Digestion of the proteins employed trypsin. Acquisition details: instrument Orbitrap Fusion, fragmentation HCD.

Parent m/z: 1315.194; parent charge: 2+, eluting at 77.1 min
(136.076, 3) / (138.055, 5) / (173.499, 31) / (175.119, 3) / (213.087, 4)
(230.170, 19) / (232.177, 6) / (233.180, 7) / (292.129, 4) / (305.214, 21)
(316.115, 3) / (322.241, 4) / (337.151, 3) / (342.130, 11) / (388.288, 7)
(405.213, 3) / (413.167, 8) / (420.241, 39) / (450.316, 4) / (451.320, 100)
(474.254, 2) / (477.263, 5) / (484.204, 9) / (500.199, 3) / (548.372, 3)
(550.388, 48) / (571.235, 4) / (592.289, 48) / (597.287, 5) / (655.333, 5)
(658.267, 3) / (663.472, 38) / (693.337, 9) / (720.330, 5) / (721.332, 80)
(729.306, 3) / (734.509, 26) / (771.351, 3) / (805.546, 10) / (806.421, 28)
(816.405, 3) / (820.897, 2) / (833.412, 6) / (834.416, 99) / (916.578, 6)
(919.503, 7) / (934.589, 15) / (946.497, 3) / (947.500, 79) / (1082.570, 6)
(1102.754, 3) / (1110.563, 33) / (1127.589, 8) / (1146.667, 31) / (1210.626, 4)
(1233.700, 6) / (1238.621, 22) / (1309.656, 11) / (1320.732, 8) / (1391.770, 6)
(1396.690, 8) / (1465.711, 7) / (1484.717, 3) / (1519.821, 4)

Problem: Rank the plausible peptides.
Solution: {"[TMTpro]-DGDEIIYQASSPDEAALVK[TMTpro]": "near certain, 99%"}

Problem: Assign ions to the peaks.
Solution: 136.076 [imm(Y)] | 213.087 [internal PD] | 292.129 [internal YQ] | 305.214 [tag ion] | 316.115 [internal DEA] | 342.130 [internal PDE] | 405.213 [internal IYQ] | 413.167 [internal PDEA] | 420.241 [b1+] | 451.320 [y1+] | 477.263 [b2+] | 484.204 [internal PDEAA] | 550.388 [y2+] | 592.289 [b3+] | 597.287 [internal PDEAAL] | 663.472 [y3+] | 693.337 [a4+] | 721.332 [b4+] | 734.509 [y4+] | 805.546 [y5+] | 806.421 [a5+] | 816.405 [b5-H2O+] | 834.416 [b5+] | 916.578 [y6-H2O+] | 919.503 [a6+] | 934.589 [y6+] | 947.500 [b6+] | 1082.570 [a7+] | 1110.563 [b7+] | 1146.667 [y8+] | 1210.626 [a8+] | 1233.700 [y9+] | 1238.621 [b8+] | 1309.656 [b9+] | 1320.732 [y10+] | 1391.770 [y11+] | 1396.690 [b10+] | 1465.711 [b11-H2O+] | 1519.821 [y12+]

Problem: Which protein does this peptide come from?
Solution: Phospholipid-transporting ATPase (Atp8a2, A0A8I5ZQP3), residues 515 to 533; it is shared, with other genes numbering 1.

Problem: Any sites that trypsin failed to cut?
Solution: Missed sites: 0.

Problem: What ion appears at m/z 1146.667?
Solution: m/z 1146.667 is due to y8+, that is, the last 8 residues (PDEAALVK), charge 1+.

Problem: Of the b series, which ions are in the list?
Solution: b1, b2, b3, b4, b5, b6, b7, b8, b9 and b10.